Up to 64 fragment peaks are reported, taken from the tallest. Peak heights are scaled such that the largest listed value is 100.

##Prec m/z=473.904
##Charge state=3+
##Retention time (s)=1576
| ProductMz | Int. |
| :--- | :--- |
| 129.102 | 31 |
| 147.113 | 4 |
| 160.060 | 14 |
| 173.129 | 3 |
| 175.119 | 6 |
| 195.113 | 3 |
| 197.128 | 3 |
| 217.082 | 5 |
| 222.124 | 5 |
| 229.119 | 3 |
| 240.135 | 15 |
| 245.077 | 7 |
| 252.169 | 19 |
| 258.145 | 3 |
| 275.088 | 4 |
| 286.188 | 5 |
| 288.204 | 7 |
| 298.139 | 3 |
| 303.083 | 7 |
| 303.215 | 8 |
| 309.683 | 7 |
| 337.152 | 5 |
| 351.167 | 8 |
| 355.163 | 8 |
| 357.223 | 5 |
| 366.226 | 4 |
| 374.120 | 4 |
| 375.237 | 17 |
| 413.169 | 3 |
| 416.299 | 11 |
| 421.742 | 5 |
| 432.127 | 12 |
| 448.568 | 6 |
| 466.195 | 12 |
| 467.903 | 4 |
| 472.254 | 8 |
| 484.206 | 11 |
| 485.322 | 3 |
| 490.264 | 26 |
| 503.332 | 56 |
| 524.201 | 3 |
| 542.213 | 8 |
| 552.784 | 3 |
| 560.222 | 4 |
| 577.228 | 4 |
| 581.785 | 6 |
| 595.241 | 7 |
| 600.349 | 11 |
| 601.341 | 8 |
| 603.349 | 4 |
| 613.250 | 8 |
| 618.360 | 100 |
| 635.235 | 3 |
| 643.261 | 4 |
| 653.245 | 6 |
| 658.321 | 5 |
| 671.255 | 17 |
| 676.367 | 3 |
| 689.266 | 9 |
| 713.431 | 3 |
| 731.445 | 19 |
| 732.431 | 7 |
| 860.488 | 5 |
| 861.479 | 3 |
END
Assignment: EK(cm)DEEIDSIRK
Match probability: 0.40
Neutral mass: 1418.690 Da
Peaks accounted for:
m/z 147.113: y1
m/z 303.215: y2
m/z 416.299: y3
m/z 503.332: y4
m/z 252.169: y4++
m/z 618.360: y5
m/z 309.683: y5++
m/z 731.445: y6
m/z 366.226: y6++
m/z 860.488: y7
m/z 552.784: y9++
m/z 560.222: b4
m/z 689.266: b5
m/z 129.102: y1-H2O
m/z 286.188: y2-NH3
m/z 485.322: y4-H2O
m/z 600.349: y5-H2O
m/z 713.431: y6-H2O
m/z 357.223: y6-H2O++
m/z 421.742: y7-H2O++
m/z 298.139: b2-H2O
m/z 413.169: b3-H2O
m/z 542.213: b4-H2O
m/z 671.255: b5-H2O
m/z 467.903: precursor-H2O+++
m/z 217.082: internal-DE-CO
m/z 229.119: internal-ID
m/z 245.077: internal-DE
m/z 374.120: internal-DEE
m/z 472.254: internal-DSIR

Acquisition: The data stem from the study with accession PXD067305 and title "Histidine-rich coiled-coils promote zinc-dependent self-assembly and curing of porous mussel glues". Sample origin: Mytilus edulis. The digestion used trypsin. The experiment used Orbitrap Fusion as its mass spectrometer.